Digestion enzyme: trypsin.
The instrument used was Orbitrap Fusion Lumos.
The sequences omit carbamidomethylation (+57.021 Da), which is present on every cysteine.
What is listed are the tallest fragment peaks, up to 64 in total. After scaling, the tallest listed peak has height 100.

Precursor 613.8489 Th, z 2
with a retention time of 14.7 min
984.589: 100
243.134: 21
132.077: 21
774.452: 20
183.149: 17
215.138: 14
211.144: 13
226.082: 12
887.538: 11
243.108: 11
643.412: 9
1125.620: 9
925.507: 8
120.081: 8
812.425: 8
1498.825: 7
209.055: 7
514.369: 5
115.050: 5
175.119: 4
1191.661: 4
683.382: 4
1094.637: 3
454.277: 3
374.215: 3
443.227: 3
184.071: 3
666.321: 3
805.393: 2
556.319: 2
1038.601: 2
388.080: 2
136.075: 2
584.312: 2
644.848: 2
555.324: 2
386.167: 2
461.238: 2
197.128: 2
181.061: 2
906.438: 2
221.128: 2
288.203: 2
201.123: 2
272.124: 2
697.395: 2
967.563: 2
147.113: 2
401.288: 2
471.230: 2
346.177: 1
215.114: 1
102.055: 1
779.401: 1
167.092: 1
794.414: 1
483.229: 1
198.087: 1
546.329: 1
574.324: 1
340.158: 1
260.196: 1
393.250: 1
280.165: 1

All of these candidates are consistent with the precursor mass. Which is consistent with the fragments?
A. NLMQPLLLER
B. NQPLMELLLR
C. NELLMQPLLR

B
Totals of matched b and y ions: 2 for A, 10 for B and 3 for C.

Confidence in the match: high
Fragment annotation:
102.055: imm(E)
175.119: y1
183.149: int(PL-CO)
211.144: int(PL)
215.114: a2
215.138: int(EL-CO)
226.082: b2-NH3
243.108: b2
243.134: int(EL)
288.203: y2
340.158: b3
401.288: y3
514.369: y4
584.312: int(PLMEL)
643.412: y5
697.395: int(PLMELL)
774.452: y6
887.538: y7
967.563: y8-NH3
984.589: y8
1094.637: y9-H2O